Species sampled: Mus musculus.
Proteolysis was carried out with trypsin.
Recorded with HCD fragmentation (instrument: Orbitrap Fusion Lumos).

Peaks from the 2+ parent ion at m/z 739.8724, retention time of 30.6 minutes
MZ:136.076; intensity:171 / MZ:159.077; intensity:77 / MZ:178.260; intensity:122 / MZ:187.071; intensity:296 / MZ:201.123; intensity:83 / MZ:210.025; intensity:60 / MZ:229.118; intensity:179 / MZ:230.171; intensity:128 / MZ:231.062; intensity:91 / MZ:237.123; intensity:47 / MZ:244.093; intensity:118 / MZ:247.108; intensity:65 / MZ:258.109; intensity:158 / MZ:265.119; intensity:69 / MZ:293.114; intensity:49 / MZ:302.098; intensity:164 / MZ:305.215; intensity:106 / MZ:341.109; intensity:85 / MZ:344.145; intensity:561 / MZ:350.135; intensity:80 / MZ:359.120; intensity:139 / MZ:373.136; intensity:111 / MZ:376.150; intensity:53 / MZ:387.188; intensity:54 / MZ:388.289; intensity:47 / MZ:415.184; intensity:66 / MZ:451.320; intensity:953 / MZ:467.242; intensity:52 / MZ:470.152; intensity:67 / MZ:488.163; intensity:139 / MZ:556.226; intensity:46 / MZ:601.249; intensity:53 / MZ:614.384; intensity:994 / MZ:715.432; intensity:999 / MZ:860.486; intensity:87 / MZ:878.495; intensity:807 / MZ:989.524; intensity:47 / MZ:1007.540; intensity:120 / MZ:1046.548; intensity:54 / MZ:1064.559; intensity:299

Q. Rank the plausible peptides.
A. LDDAGEYTYK(+304.21), 99%

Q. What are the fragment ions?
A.
715.432 → y3
614.384 → y2
451.320 → y1
878.495 → y4
344.145 → b3
1064.559 → y6
187.071 → internal DA
229.118 → b2
136.076 → Y immonium
302.098 → internal DDA
258.109 → internal AGE
359.120 → internal DDAG
1007.540 → y5
244.093 → internal DAG
373.136 → internal DAGE
305.215 → intact tag
231.062 → internal DD
860.486 → y4-H2O
201.123 → a2
350.135 → internal GEY
159.077 → internal DA-CO
265.119 → internal YT
415.184 → b4
247.108 → internal YT-H2O
387.188 → a4
1046.548 → y6-H2O
601.249 → b6
293.114 → internal EY
237.123 → internal YT-CO
989.524 → y5-H2O

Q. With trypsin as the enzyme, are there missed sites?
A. No missed cleavages.

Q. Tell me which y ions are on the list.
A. y1, y2, y3, y4, y5 and y6.

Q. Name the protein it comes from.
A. Titin (Ttn, A2ASS6), residues 2689 to 2698.